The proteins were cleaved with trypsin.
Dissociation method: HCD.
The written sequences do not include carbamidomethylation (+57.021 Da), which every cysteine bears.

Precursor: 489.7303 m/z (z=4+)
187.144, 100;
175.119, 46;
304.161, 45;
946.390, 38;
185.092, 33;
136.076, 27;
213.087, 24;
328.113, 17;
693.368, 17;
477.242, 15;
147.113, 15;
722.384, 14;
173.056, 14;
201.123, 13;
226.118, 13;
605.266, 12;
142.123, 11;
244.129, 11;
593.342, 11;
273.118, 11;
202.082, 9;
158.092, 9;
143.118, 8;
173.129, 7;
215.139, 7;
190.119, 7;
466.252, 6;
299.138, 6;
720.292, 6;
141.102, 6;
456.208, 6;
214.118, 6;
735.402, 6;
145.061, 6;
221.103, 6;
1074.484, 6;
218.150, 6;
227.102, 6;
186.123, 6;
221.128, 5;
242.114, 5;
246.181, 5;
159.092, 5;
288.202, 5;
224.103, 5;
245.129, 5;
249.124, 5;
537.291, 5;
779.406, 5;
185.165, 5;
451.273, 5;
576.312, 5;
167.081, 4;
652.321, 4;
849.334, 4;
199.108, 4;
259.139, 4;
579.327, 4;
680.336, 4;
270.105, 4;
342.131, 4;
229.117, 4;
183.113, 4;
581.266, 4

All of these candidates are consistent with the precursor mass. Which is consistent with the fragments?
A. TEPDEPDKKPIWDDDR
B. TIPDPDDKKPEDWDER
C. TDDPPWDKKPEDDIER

The peptide is TIPDPDDKKPEDWDER (B). Matched b and y ions per candidate: 1 for A, 9 for B and 2 for C.

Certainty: confident
Annotation: 187.144 (a2), 175.119 (y1), 304.161 (y2), 946.390 (y7), 328.113 (int(DPD)), 605.266 (y4), 158.092 (y1-NH3), 215.139 (b2), 720.292 (y5), 456.208 (int(PDDK)), 1074.484 (y8), 159.092 (imm(W)), 849.334 (y6), 342.131 (int(PED)), 581.266 (y14+++)